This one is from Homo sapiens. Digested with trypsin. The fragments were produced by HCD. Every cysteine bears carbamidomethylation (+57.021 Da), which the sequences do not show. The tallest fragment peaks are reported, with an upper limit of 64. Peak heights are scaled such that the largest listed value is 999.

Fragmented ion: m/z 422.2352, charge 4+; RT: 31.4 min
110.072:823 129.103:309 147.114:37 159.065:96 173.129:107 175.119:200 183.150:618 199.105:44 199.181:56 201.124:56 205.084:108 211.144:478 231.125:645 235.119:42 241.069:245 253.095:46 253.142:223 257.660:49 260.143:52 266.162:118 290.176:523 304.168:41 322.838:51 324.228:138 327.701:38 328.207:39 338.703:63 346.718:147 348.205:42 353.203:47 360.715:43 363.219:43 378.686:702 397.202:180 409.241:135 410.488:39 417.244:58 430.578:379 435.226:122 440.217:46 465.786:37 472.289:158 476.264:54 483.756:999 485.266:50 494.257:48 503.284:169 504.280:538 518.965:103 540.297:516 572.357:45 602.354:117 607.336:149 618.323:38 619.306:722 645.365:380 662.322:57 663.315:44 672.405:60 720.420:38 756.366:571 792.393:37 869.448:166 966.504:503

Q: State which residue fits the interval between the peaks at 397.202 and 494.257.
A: The residue matching the gap of 97.055 is proline (P), residue mass 97.053.

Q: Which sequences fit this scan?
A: MKHPIIPIHN[Deamidated]SLER 0.99

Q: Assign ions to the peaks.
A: imm. H = 110.07, internal SL-CO = 173.13, y1 = 175.12, internal PI-CO = 183.15, b3(2+) = 199.11, internal SL = 201.12, internal PI = 211.14, internal HP = 235.12, internal HN[Deamidated] = 253.10, b2 = 260.14, internal KH = 266.16, b5(2+) = 304.17, y8(3+) = 322.84, internal PII = 324.23, internal HPI = 348.21, b6(2+) = 360.72, y6(2+) = 378.69, b3 = 397.20, b7(2+) = 409.24, y3 = 417.24, y11(3+) = 430.58, y7(2+) = 435.23, b8(2+) = 465.79, y12(3+) = 476.26, y8(2+) = 483.76, b4 = 494.26, y4 = 504.28, y13(3+) = 518.97, y9(2+) = 540.30, b5 = 607.34, y5 = 619.31, y11(2+) = 645.37, b6 = 720.42, y6 = 756.37, y7 = 869.45, y8 = 966.50

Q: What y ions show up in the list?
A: y1, y3, y4, y5, y6, y7, y8, y9, y11, y12 and y13.

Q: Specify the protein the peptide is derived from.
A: Putative protein PLEKHA9 (PLEKHA8P1, O95397), residues 84 to 97; number of other genes with the same peptide: 1.

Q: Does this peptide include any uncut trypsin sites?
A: It contains 1, located after K2.

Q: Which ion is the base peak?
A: The ion y8(2+) accounts for m/z 483.756: the last 8 residues (PIHNSLER), charge 2+.